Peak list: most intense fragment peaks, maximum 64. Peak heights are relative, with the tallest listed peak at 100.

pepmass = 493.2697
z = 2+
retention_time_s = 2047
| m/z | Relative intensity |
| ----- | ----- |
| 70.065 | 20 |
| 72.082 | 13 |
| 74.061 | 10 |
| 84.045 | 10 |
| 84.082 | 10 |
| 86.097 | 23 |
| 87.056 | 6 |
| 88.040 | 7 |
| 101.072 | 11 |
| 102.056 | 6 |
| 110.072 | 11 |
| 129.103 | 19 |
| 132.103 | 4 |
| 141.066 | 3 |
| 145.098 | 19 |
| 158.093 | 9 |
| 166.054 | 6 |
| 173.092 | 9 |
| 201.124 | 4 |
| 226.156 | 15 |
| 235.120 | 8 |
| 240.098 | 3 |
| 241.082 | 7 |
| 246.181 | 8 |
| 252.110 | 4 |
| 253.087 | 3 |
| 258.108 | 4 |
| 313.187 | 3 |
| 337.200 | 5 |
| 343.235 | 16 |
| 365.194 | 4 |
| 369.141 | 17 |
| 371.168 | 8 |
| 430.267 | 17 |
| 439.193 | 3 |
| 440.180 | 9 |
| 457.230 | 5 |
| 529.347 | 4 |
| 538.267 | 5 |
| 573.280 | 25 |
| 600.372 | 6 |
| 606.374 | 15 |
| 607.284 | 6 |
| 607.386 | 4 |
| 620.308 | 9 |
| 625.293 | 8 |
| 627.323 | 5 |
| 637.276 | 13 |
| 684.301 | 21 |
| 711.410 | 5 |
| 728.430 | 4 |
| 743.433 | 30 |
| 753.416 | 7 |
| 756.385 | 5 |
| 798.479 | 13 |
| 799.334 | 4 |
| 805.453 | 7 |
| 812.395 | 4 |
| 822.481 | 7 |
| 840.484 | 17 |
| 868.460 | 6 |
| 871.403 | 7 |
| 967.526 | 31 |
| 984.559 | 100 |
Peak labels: {"y2": 246.181, "y3": 343.235, "y4": 430.267, "y6": 600.372, "y7": 728.430, "b2": 258.108, "b8": 868.460, "y7-NH3": 711.410, "b2-H2O": 240.098, "b2-NH3": 241.082, "b3-NH3": 369.141, "b4-H2O": 439.193, "b4-NH3": 440.180, "b5-H2O": 538.267, "b6-H2O": 625.293, "a1": 101.072, "internal-SPK": 313.187, "Imm-P": 70.065, "Imm-V": 72.082, "Imm-E-H2O": 84.045, "Imm-K-NH3": 84.082, "Imm-E": 102.056}
Likeliest peptide: QEQAVSPKV
Confidence: very high
PTMs: none
Formula: C42H72N12O15
Theoretical neutral mass: 984.5240 Da
Precursor mass error: +0.8 ppm
Intensity explained: 27%
Cleavages seen: 6 of 8
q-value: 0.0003
Protein's organism: Homo sapiens

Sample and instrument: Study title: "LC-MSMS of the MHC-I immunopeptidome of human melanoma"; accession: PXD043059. Source species: Homo sapiens. Recorded for this sample: extract: MHC class I immunoprecipitated peptides. Keep in mind that nobody digested this sample with a protease before measuring it. MS/MS acquired on orbitrap.